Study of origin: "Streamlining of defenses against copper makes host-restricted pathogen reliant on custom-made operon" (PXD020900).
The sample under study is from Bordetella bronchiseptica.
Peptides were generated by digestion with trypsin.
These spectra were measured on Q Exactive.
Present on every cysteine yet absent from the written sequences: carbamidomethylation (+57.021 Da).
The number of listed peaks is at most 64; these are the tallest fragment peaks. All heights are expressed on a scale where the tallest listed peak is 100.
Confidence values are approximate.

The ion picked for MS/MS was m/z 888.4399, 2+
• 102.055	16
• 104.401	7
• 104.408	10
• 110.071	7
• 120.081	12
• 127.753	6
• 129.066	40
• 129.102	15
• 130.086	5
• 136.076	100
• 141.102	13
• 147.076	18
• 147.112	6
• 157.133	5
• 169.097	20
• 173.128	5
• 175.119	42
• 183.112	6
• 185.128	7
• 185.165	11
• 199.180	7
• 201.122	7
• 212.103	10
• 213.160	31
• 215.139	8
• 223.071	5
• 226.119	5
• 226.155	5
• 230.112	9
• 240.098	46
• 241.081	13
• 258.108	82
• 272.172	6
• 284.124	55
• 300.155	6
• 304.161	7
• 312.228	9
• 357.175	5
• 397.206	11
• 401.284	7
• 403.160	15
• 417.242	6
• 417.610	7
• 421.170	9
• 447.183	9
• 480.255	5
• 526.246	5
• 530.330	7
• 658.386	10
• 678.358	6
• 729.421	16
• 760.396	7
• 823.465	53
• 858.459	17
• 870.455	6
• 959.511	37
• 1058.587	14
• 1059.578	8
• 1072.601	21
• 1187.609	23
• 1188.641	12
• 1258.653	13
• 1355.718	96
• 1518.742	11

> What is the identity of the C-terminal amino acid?
Arginine [R].

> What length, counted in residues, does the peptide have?
Length: 15 residues.

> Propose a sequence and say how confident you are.
EQYPADLTEAQLLER, 99%

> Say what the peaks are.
[(175.12, "y1"), (304.16, "y2"), (417.24, "y3"), (530.33, "y4"), (658.39, "y5"), (729.42, "y6"), (858.46, "y7"), (959.51, "y8"), (480.26, "y8++"), (1072.60, "y9"), (1187.61, "y10"), (1258.65, "y11"), (1355.72, "y12"), (678.36, "y12++"), (258.11, "b2"), (421.17, "b3"), (240.10, "b2-H2O"), (241.08, "b2-NH3"), (403.16, "b3-H2O"), (102.06, "a1"), (230.11, "a2"), (141.10, "internal PA-CO"), (169.10, "internal PA"), (215.14, "internal LT"), (284.12, "internal PAD"), (300.16, "internal ADL"), (397.21, "internal PADL"), (447.18, "internal YPAD"), (136.08, "imm(Y)")]

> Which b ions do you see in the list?
b2 and b3.

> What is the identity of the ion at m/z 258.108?
The peak at m/z 258.108 belongs to b2, i.e. the first 2 residues (EQ), charge 1+.